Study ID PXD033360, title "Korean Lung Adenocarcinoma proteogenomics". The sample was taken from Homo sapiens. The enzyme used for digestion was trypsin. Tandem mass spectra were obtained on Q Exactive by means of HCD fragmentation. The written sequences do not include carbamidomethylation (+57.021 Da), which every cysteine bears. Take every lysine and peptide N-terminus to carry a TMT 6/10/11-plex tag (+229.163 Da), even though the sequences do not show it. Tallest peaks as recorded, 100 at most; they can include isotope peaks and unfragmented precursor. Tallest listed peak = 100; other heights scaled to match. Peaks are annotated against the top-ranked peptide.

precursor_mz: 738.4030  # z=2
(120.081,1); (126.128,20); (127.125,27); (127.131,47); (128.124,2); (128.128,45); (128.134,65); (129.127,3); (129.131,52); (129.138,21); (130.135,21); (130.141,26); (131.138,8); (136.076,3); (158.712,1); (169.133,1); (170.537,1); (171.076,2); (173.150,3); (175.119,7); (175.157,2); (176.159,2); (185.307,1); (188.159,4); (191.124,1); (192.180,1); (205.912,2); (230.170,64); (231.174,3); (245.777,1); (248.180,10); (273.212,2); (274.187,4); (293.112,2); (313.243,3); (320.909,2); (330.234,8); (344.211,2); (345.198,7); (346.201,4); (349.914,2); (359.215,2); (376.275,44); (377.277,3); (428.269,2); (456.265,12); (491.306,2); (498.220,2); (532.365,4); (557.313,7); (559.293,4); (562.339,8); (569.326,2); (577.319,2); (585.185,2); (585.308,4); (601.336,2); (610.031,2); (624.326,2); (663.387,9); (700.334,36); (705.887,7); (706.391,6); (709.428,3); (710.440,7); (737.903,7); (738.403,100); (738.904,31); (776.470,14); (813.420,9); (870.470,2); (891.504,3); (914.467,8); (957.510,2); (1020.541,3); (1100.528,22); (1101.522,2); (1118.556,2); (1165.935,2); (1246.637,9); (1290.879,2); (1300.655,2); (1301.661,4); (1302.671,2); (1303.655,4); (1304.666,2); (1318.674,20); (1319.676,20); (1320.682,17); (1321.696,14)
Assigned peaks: 376.275 y_1 +K; 491.306 y_2 +D; 562.339 y_3 +A; 663.387 y_4 +T; 776.470 y_5 +L; 891.504 y_6 +D; 1020.541 y_7 +E; 456.265 b_2 +PE; 585.308 b_3 +E; 700.334 b_4 +D; 813.420 b_5 +L; 914.467 b_6 +T; 1100.528 b_8 +AD; 428.269 a_2; 557.313 a_3; 738.403 precursor^2+; 230.170 cleaved tag; 126.128 tag reporter; 127.125 tag reporter; 127.131 tag reporter; 128.124 tag reporter; 128.128 tag reporter; 128.134 tag reporter; 129.127 tag reporter; 129.131 tag reporter; 129.138 tag reporter; 130.135 tag reporter; 130.141 tag reporter; 131.138 tag reporter; 231.174 cleaved tag M+1; 377.277 y_1 M+1; 738.904 precursor^2+ M+1; 1101.522 b_8 M+1
Candidate sequences: {"PEEDLTADK": "firm"}
Molecular formula: C58[13C]8H108N12[15N]2O23 | Monoisotopic mass: 1474.7921 Da | Matched intensity: 75% | From protein: Macrophage-capping protein (CAPG, P40121) | Residues: 235-243 | Measured neutral mass: 1474.791 Da